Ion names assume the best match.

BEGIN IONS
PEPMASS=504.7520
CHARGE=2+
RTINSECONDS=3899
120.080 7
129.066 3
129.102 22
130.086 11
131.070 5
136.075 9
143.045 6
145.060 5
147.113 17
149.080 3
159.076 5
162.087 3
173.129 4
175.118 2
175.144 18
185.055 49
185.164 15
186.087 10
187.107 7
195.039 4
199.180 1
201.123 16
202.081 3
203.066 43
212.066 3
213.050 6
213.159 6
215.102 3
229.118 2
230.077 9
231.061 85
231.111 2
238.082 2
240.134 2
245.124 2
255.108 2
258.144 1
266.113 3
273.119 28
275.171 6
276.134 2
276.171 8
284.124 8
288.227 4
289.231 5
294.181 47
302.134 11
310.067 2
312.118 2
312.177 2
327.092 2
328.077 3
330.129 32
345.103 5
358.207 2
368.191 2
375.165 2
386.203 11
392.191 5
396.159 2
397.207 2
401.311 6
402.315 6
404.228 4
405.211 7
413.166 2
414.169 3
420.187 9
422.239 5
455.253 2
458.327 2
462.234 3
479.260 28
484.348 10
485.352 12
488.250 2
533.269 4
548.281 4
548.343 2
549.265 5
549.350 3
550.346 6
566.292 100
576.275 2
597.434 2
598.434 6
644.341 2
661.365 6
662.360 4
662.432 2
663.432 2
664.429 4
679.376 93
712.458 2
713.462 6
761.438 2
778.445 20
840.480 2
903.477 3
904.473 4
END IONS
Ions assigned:
mz,ion
147.113,y1
294.181,y2
422.239,y3
479.260,y4
240.134,y4(2+)
566.292,y5
679.376,y6
778.445,y7
231.061,b2
330.129,b3
129.102,y1-H2O
130.086,y1-NH3
276.171,y2-H2O
404.228,y3-H2O
405.211,y3-NH3
462.234,y4-NH3
548.281,y5-H2O
549.265,y5-NH3
661.365,y6-H2O
213.050,b2-H2O
312.118,b3-H2O
203.066,a2
302.134,a3
145.060,internal SG
173.129,internal LS-CO
185.164,internal VL-CO
186.087,internal GQ
187.107,internal DV-CO
201.123,internal LS
213.159,internal VL
215.102,internal DV
255.108,internal SGQ-H2O
258.144,internal LSG
273.119,internal SGQ
276.134,internal QF
386.203,internal LSGQ
420.187,internal SGQF
120.080,imm. F
Candidate: DDVLSGQFK
Est. probability: 0.99
Mods: none; Monoisotopic mass: 1007.4924 Da; Error: -2.9 ppm; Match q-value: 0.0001; Protein match: Ig-like domain-containing protein (MARPO_0023s0068, A0A2R6XCJ3); Residues: 909-917; Taxon: Marchantia polymorpha; Precursor neutral mass: 1007.489 Da; Stretches of unproven order: none

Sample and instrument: Sample: Marchantia polymorpha. Proteolysis: trypsin. Data were collected with HCD fragmentation on Orbitrap Exploris 480.